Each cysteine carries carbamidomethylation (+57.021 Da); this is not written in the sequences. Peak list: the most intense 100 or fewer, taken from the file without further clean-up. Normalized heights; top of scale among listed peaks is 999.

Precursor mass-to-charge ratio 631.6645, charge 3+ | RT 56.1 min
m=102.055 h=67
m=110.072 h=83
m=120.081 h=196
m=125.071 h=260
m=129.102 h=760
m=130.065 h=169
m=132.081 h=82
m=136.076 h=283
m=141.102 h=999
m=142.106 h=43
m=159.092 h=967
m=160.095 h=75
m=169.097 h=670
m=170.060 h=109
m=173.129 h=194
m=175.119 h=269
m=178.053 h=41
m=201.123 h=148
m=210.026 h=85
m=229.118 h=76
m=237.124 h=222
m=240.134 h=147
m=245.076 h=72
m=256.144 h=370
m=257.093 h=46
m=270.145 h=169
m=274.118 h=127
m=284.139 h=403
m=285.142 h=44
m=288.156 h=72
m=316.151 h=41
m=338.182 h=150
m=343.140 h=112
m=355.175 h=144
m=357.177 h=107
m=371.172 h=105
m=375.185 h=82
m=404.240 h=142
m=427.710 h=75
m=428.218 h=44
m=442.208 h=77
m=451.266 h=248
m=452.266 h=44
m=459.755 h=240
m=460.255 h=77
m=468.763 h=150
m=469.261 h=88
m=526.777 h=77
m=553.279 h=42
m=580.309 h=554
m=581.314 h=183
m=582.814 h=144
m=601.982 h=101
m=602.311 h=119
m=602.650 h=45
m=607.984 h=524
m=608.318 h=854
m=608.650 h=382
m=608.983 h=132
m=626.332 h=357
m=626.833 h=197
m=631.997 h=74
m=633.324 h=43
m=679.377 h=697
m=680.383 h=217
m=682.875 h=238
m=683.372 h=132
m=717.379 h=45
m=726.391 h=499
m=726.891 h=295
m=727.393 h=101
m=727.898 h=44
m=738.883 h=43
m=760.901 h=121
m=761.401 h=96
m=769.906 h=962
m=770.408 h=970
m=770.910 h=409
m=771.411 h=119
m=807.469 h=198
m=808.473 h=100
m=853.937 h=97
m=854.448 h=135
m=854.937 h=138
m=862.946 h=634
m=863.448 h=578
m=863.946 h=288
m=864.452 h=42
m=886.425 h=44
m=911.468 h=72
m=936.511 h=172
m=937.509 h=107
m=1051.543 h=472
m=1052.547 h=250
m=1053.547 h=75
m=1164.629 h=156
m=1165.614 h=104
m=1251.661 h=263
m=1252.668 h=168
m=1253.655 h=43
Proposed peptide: APWSSLSIDEKVELYR (confidence 0.99)
Modified residues: none; Chemical formula: C86H133N21O27; Precursor error: +1.9 ppm; Matched intensity: 84%; Bond coverage: 15 of 15; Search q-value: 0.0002; Protein's organism: Felis catus; Precursor neutral mass: 1891.972 Da; Order taken from the database: none
Peak assignments:
175.12 y1
338.18 y2
451.27 y3
580.31 y4
679.38 y5
807.47 y6
404.24 y6^2+
936.51 y7
468.76 y7^2+
1051.54 y8
1164.63 y9
582.81 y9^2+
1251.66 y10
626.33 y10^2+
682.88 y11^2+
726.39 y12^2+
769.91 y13^2+
862.95 y14^2+
911.47 y15^2+
607.98 y15^3+
169.10 b2
355.18 b3
442.21 b4
459.76 y7-H2O^2+
717.38 y12-H2O^2+
760.90 y13-H2O^2+
853.94 y14-H2O^2+
141.10 a2
173.13 internal-SL-CO
201.12 internal-SL
229.12 internal-ID
245.08 internal-DE
256.14 internal-PW-CO
270.15 internal-SSL-H2O
274.12 internal-WS
284.14 internal-PW
288.16 internal-SSL
316.15 internal-SID
371.17 internal-PWS
375.19 internal-SSLS
102.06 imm E
136.08 imm Y
159.09 imm W
142.11 a2 13C
160.10 imm W 13C
285.14 internal-PW 13C
452.27 y3 13C
460.26 y7-H2O^2+ 13C
469.26 y7^2+ 13C
581.31 y4 13C
608.32 y15^3+ 13C
608.65 y15^3+ 13C2
608.98 y15^3+ 13C3
626.83 y10^2+ 13C
680.38 y5 13C
683.37 y11^2+ 13C
726.89 y12^2+ 13C
727.39 y12^2+ 13C2
727.90 y12^2+ 13C3
761.40 y13-H2O^2+ 13C
770.41 y13^2+ 13C
770.91 y13^2+ 13C2
771.41 y13^2+ 13C3
808.47 y6 13C
863.45 y14^2+ 13C
863.95 y14^2+ 13C2
864.45 y14^2+ 13C3
937.51 y7 13C
1052.55 y8 13C
1053.55 y8 13C2
1252.67 y10 13C

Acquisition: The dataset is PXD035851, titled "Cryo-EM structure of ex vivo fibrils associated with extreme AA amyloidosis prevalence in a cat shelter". Sample source (organism): Felis catus. Sample conditions: strain: domestic short hair; material: kidney; health: AA amyloidosis with renal failure; setting: animal shelter. Peptides were produced with trypsin as the protease. Run on Q Exactive, fragmented with HCD.